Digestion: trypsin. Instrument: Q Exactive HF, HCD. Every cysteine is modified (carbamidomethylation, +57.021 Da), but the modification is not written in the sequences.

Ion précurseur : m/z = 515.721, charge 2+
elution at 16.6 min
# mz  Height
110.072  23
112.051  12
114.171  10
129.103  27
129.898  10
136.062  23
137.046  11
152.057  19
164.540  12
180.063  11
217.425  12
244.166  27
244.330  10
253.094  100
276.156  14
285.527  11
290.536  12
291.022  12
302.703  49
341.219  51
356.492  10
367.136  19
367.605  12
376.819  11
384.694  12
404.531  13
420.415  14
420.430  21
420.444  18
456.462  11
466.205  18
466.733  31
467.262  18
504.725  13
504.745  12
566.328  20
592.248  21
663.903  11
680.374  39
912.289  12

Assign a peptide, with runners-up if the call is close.
1. DHNVGS[+79.9663]PPK: 0.99

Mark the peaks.
110.07: immonium H
129.10: y1-H2O+
244.17: y2+
253.09: b2+
341.22: y3+
367.14: b3+
466.21: b4+
466.73: p-H3PO4++
467.26: y5-H3PO4+
566.33: y6-H3PO4+
592.25: b6-H3PO4+
680.37: y7-H3PO4+